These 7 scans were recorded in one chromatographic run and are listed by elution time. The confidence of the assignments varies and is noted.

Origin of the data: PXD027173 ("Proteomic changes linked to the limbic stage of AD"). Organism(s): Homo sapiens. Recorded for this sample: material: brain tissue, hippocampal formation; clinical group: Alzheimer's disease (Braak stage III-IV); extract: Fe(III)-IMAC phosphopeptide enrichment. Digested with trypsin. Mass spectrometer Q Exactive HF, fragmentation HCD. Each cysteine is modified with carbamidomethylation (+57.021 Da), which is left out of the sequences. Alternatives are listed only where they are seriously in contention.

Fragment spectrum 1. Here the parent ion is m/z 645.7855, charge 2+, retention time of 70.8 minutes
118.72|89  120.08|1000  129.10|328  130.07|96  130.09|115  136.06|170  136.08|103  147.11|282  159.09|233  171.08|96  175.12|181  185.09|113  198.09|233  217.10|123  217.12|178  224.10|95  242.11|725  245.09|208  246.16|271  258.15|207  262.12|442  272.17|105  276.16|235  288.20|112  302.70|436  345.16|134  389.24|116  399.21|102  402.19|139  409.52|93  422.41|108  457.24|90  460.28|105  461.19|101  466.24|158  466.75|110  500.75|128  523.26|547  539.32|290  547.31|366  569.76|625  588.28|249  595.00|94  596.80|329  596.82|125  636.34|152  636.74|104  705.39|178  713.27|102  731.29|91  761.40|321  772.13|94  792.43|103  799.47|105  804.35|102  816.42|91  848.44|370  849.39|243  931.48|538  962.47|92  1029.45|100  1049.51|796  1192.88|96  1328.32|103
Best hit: FNT(+79.97)SDVSAIEK, probability 98%
Molecular formula: C52H84N13O23P | Monoisotopic mass: 1289.5541 Da | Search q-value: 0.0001
Interpreted peaks:
118.72|89[n/a]  120.08|1000[immonium F]  129.10|328[y1-H2O]  130.07|96[n/a]  130.09|115[y1-NH3]  136.06|170[n/a]  136.08|103[n/a]  147.11|282[y1]  159.09|233[n/a]  171.08|96[n/a]  175.12|181[n/a]  185.09|113[n/a]  198.09|233[n/a]  217.10|123[n/a]  217.12|178[n/a]  224.10|95[n/a]  242.11|725[n/a]  245.09|208[b2-NH3]  246.16|271[n/a]  258.15|207[y2-H2O]  262.12|442[b2]  272.17|105[n/a]  276.16|235[y2]  288.20|112[n/a]  302.70|436[n/a]  345.16|134[b3-H3PO4]  389.24|116[y3]  399.21|102[n/a]  402.19|139[n/a]  409.52|93[n/a]  422.41|108[n/a]  457.24|90[n/a]  460.28|105[y4]  461.19|101[n/a]  466.24|158[y9-H3PO4++]  466.75|110[n/a]  500.75|128[n/a]  523.26|547[y10-H3PO4++]  539.32|290[n/a]  547.31|366[y5]  569.76|625[n/a]  588.28|249[n/a]  595.00|94[n/a]  596.80|329[p-H3PO4++]  596.82|125[n/a]  636.34|152[n/a]  636.74|104[n/a]  705.39|178[n/a]  713.27|102[n/a]  731.29|91[n/a]  761.40|321[y7]  772.13|94[n/a]  792.43|103[n/a]  799.47|105[n/a]  804.35|102[b8-H3PO4]  816.42|91[n/a]  848.44|370[y8]  849.39|243[n/a]  931.48|538[y9-H3PO4]  962.47|92[n/a]  1029.45|100[y9]  1049.51|796[n/a]  1192.88|96[n/a]  1328.32|103[n/a]

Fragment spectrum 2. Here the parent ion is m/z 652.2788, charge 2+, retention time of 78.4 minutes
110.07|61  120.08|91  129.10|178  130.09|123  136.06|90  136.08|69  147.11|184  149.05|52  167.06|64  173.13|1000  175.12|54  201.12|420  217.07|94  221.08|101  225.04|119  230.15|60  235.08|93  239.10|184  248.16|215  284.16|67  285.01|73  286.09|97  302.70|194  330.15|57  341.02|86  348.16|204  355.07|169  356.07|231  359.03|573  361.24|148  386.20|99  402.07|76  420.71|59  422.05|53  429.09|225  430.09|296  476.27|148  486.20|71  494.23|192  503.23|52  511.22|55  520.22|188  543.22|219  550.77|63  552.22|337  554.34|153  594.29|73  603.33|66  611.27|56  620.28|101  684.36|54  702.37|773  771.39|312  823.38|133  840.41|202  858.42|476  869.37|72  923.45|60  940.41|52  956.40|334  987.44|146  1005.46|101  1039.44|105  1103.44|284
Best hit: SLM(+15.99)SS(+79.97)PEDLTK, probability 99%
Molecular formula: C50H87N12O24PS | Monoisotopic mass: 1302.5415 Da | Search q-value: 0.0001
Interpreted peaks:
110.07|61[n/a]  120.08|91[n/a]  129.10|178[y1-H2O]  130.09|123[y1-NH3]  136.06|90[n/a]  136.08|69[n/a]  147.11|184[y1]  149.05|52[n/a]  167.06|64[n/a]  173.13|1000[a2]  175.12|54[n/a]  201.12|420[b2]  217.07|94[internal-M(+15.99)S-H2O]  221.08|101[n/a]  225.04|119[n/a]  230.15|60[y2-H2O]  235.08|93[internal-M(+15.99)S]  239.10|184[n/a]  248.16|215[y2]  284.16|67[b3-CH4SO]  285.01|73[n/a]  286.09|97[n/a]  302.70|194[n/a]  330.15|57[b3-H2O]  341.02|86[n/a]  348.16|204[b3]  355.07|169[n/a]  356.07|231[n/a]  359.03|573[n/a]  361.24|148[y3]  386.20|99[y7-H3PO4++]  402.07|76[internal-M(+15.99)SS(+79.97)]  420.71|59[n/a]  422.05|53[n/a]  429.09|225[n/a]  430.09|296[n/a]  476.27|148[y4]  486.20|71[n/a]  494.23|192[n/a]  503.23|52[y9-H3PO4++]  511.22|55[n/a]  520.22|188[y9-CH4SO++]  543.22|219[y9-H2O++]  550.77|63[n/a]  552.22|337[y9++]  554.34|153[n/a]  594.29|73[n/a]  603.33|66[n/a]  611.27|56[n/a]  620.28|101[p-CH4SO++]  684.36|54[y6-H2O]  702.37|773[y6]  771.39|312[y7-H3PO4]  823.38|133[n/a]  840.41|202[n/a]  858.42|476[y8-H3PO4]  869.37|72[y7]  923.45|60[n/a]  940.41|52[n/a]  956.40|334[y8]  987.44|146[n/a]  1005.46|101[y9-H3PO4]  1039.44|105[y9-CH4SO]  1103.44|284[y9]

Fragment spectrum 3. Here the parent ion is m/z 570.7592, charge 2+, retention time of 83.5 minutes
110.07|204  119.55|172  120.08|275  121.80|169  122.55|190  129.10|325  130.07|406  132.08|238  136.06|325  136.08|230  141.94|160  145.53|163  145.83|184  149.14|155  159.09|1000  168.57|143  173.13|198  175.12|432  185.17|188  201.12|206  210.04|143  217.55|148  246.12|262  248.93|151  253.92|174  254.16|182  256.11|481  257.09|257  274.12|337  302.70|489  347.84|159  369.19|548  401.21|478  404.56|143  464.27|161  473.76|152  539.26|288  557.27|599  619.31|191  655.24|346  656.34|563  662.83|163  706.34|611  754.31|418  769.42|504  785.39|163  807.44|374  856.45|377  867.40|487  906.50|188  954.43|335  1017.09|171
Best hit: WSIVSS(+79.97)PER, probability 85%; else WSIVS(+79.97)SPER, probability 15%
Too few site-determining ions to place the modification firmly.
Molecular formula: C47H74N13O18P | Monoisotopic mass: 1139.5012 Da
Interpreted peaks, taking the likeliest candidate:
110.07|204[n/a]  119.55|172[n/a]  120.08|275[n/a]  121.80|169[n/a]  122.55|190[n/a]  129.10|325[n/a]  130.07|406[n/a]  132.08|238[n/a]  136.06|325[n/a]  136.08|230[n/a]  141.94|160[n/a]  145.53|163[n/a]  145.83|184[n/a]  149.14|155[n/a]  159.09|1000[immonium W]  168.57|143[n/a]  173.13|198[internal-SI-CO]  175.12|432[y1]  185.17|188[n/a]  201.12|206[internal-SI]  210.04|143[n/a]  217.55|148[n/a]  246.12|262[a2]  248.93|151[n/a]  253.92|174[n/a]  254.16|182[n/a]  256.11|481[b2-H2O]  257.09|257[n/a]  274.12|337[b2]  302.70|489[n/a]  347.84|159[n/a]  369.19|548[b3-H2O]  401.21|478[y3]  404.56|143[n/a]  464.27|161[n/a]  473.76|152[n/a]  539.26|288[n/a]  557.27|599[y5-H3PO4]  619.31|191[n/a]  655.24|346[y5]  656.34|563[y6-H3PO4]  662.83|163[n/a]  706.34|611[n/a]  754.31|418[y6]  769.42|504[y7-H3PO4]  785.39|163[n/a]  807.44|374[n/a]  856.45|377[y8-H3PO4]  867.40|487[y7]  906.50|188[n/a]  954.43|335[y8]  1017.09|171[n/a]

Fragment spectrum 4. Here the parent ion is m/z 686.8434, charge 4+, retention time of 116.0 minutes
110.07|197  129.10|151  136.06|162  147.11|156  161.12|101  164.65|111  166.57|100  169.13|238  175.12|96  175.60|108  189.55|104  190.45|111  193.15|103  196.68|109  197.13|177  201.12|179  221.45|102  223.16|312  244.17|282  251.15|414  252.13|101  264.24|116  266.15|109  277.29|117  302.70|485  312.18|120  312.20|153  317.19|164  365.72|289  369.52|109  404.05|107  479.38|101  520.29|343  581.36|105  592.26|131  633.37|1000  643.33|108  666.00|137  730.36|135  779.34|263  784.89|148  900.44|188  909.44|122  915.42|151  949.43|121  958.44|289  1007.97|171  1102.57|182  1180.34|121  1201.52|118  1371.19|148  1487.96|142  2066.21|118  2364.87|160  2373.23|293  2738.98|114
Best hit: HIPTALPVSGTLSSS(+79.97)NPDLLQSHHR, probability 75%; else HIPTALPVSGTLS(+79.97)SSNPDLLQSHHR, probability 5%; else HIPTALPVSGTLSS(+79.97)SNPDLLQSHHR, probability 5%
Too few site-determining ions to place the modification firmly.
Interpreted peaks, taking the likeliest candidate:
110.07|197[immonium H]  129.10|151[n/a]  136.06|162[n/a]  147.11|156[n/a]  161.12|101[n/a]  164.65|111[n/a]  166.57|100[n/a]  169.13|238[internal-PV-CO]  175.12|96[y1]  175.60|108[n/a]  189.55|104[n/a]  190.45|111[n/a]  193.15|103[n/a]  196.68|109[n/a]  197.13|177[internal-PV]  201.12|179[internal-LS]  221.45|102[n/a]  223.16|312[a2]  244.17|282[n/a]  251.15|414[b2]  252.13|101[n/a]  264.24|116[n/a]  266.15|109[n/a]  277.29|117[n/a]  302.70|485[n/a]  312.18|120[y2]  312.20|153[n/a]  317.19|164[b6++]  365.72|289[b7++]  369.52|109[n/a]  404.05|107[n/a]  479.38|101[n/a]  520.29|343[b5]  581.36|105[n/a]  592.26|131[n/a]  633.37|1000[b6]  643.33|108[y11-H3PO4++]  666.00|137[n/a]  730.36|135[y13-H3PO4++]  779.34|263[y13++]  784.89|148[n/a]  900.44|188[n/a]  909.44|122[y17-H3PO4++]  915.42|151[n/a]  949.43|121[y17-H2O++]  958.44|289[y17++]  1007.97|171[y18++]  1102.57|182[y9]  1180.34|121[n/a]  1201.52|118[n/a]  1371.19|148[n/a]  1487.96|142[n/a]  2066.21|118[n/a]  2364.87|160[n/a]  2373.23|293[n/a]  2738.98|114[n/a]

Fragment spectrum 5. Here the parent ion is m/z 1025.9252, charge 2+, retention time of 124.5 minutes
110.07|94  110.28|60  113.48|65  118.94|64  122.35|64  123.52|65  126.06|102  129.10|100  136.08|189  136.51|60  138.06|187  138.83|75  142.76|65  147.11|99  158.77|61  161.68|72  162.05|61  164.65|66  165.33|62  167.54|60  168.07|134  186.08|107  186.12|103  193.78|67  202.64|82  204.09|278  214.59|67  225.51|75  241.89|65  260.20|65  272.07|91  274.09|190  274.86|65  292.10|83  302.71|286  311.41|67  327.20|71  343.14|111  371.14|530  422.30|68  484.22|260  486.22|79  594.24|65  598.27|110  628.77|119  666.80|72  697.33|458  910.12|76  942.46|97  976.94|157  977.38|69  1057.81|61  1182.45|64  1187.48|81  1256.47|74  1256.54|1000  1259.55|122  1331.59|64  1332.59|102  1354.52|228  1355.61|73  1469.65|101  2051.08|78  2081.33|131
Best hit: (-17.03)-QCVINVPS(+79.97)LCGMDHTEK, probability 85%
Molecular formula: C81H132N23O31PS3 | Monoisotopic mass: 2049.8359 Da | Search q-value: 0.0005
Interpreted peaks:
110.07|94[immonium H]  110.28|60[n/a]  113.48|65[n/a]  118.94|64[n/a]  122.35|64[n/a]  123.52|65[n/a]  126.06|102[n/a]  129.10|100[y1-H2O]  136.08|189[n/a]  136.51|60[n/a]  138.06|187[n/a]  138.83|75[n/a]  142.76|65[n/a]  147.11|99[y1]  158.77|61[n/a]  161.68|72[n/a]  162.05|61[n/a]  164.65|66[n/a]  165.33|62[n/a]  167.54|60[n/a]  168.07|134[n/a]  186.08|107[n/a]  186.12|103[n/a]  193.78|67[n/a]  202.64|82[n/a]  204.09|278[n/a]  214.59|67[n/a]  225.51|75[n/a]  241.89|65[n/a]  260.20|65[n/a]  272.07|91[b2]  274.09|190[n/a]  274.86|65[n/a]  292.10|83[n/a]  302.71|286[n/a]  311.41|67[n/a]  327.20|71[internal-VIN]  343.14|111[a3]  371.14|530[b3]  422.30|68[n/a]  484.22|260[b4]  486.22|79[n/a]  594.24|65[n/a]  598.27|110[b5]  628.77|119[y11-H3PO4++]  666.80|72[n/a]  697.33|458[b6]  910.12|76[n/a]  942.46|97[n/a]  976.94|157[p-H3PO4++]  977.38|69[y8]  1057.81|61[n/a]  1182.45|64[n/a]  1187.48|81[n/a]  1256.47|74[n/a]  1256.54|1000[y11-H3PO4]  1259.55|122[n/a]  1331.59|64[n/a]  1332.59|102[n/a]  1354.52|228[y11]  1355.61|73[y12-H3PO4]  1469.65|101[y13-H3PO4]  2051.08|78[n/a]  2081.33|131[n/a]

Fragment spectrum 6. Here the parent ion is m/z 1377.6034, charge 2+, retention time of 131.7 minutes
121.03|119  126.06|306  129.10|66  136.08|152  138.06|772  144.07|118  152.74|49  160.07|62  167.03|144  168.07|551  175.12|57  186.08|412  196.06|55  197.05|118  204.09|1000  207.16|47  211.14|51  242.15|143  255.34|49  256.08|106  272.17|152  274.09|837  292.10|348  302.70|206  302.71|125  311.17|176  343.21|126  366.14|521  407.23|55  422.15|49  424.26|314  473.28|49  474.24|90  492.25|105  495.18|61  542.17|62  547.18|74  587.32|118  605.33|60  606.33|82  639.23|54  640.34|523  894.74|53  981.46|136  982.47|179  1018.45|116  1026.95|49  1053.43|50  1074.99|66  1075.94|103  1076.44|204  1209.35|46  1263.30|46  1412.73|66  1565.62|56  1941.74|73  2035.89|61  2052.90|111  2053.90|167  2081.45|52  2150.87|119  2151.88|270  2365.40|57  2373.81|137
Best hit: GAIYSIPIMEDGGGGSST(+79.97)PEDPAEAPR, probability 55%; else GAIYSIPIMEDGGGGSS(+79.97)TPEDPAEAPR, probability 25%; else GAIYSIPIMEDGGGGS(+79.97)STPEDPAEAPR, probability 10%
Too few site-determining ions to place the modification firmly.
Interpreted peaks, taking the likeliest candidate:
121.03|119[n/a]  126.06|306[n/a]  129.10|66[n/a]  136.08|152[immonium Y]  138.06|772[n/a]  144.07|118[n/a]  152.74|49[n/a]  160.07|62[n/a]  167.03|144[n/a]  168.07|551[n/a]  175.12|57[y1]  186.08|412[n/a]  196.06|55[n/a]  197.05|118[n/a]  204.09|1000[n/a]  207.16|47[n/a]  211.14|51[n/a]  242.15|143[b3]  255.34|49[n/a]  256.08|106[n/a]  272.17|152[y2]  274.09|837[n/a]  292.10|348[n/a]  302.70|206[n/a]  302.71|125[n/a]  311.17|176[n/a]  343.21|126[y3]  366.14|521[n/a]  407.23|55[n/a]  422.15|49[n/a]  424.26|314[n/a]  473.28|49[n/a]  474.24|90[b5-H2O]  492.25|105[b5]  495.18|61[n/a]  542.17|62[n/a]  547.18|74[n/a]  587.32|118[b6-H2O]  605.33|60[b6]  606.33|82[n/a]  639.23|54[n/a]  640.34|523[y6]  894.74|53[n/a]  981.46|136[y9]  982.47|179[n/a]  1018.45|116[n/a]  1026.95|49[n/a]  1053.43|50[n/a]  1074.99|66[n/a]  1075.94|103[n/a]  1076.44|204[n/a]  1209.35|46[n/a]  1263.30|46[n/a]  1412.73|66[n/a]  1565.62|56[n/a]  1941.74|73[n/a]  2035.89|61[n/a]  2052.90|111[n/a]  2053.90|167[n/a]  2081.45|52[n/a]  2150.87|119[n/a]  2151.88|270[n/a]  2365.40|57[n/a]  2373.81|137[n/a]

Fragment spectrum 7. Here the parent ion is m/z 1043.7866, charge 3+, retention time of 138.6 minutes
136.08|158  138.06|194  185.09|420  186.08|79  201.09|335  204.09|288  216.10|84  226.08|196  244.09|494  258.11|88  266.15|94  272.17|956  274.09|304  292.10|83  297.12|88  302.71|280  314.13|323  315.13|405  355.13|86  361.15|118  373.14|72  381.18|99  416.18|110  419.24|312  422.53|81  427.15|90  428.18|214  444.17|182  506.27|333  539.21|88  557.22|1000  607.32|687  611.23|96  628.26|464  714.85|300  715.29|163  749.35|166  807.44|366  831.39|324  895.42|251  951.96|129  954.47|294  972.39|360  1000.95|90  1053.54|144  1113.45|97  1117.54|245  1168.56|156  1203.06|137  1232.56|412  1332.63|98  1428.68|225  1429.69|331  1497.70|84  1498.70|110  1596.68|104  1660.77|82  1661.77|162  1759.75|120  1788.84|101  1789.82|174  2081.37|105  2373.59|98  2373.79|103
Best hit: (+42.01)-AAENEASQESALGAYS(+79.97)PVDYM(+15.99)SITSFPR, probability 98%
Molecular formula: C131H198N33O52PS | Monoisotopic mass: 3128.3322 Da | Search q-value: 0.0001
Interpreted peaks:
136.08|158[immonium Y]  138.06|194[n/a]  185.09|420[b2]  186.08|79[n/a]  201.09|335[internal-AE]  204.09|288[n/a]  216.10|84[internal-SQ]  226.08|196[internal-EN-H2O]  244.09|494[internal-EN]  258.11|88[internal-QE]  266.15|94[n/a]  272.17|956[y2]  274.09|304[n/a]  292.10|83[n/a]  297.12|88[internal-AEN-H2O]  302.71|280[n/a]  314.13|323[b3]  315.13|405[internal-AEN]  355.13|86[internal-ENE-H2O]  361.15|118[n/a]  373.14|72[internal-ENE]  381.18|99[n/a]  416.18|110[internal-EASQ]  419.24|312[y3]  422.53|81[n/a]  427.15|90[n/a]  428.18|214[b4]  444.17|182[internal-AENE]  506.27|333[y4]  539.21|88[b5-H2O]  557.22|1000[b5]  607.32|687[y5]  611.23|96[b6-NH3]  628.26|464[b6]  714.85|300[y12++]  715.29|163[b7]  749.35|166[y13-H3PO4++]  807.44|366[y7]  831.39|324[n/a]  895.42|251[n/a]  951.96|129[n/a]  954.47|294[y8]  972.39|360[b9]  1000.95|90[n/a]  1053.54|144[y9-CH4SO]  1113.45|97[n/a]  1117.54|245[y9]  1168.56|156[y10-CH4SO]  1203.06|137[n/a]  1232.56|412[y10]  1332.63|98[n/a]  1428.68|225[y12]  1429.69|331[y12 M+1]  1497.70|84[y13-H3PO4]  1498.70|110[y13-H3PO4 M+1]  1596.68|104[n/a]  1660.77|82[y14-H3PO4]  1661.77|162[y14-H3PO4 M+1]  1759.75|120[n/a]  1788.84|101[y16-H3PO4]  1789.82|174[n/a]  2081.37|105[n/a]  2373.59|98[n/a]  2373.79|103[n/a]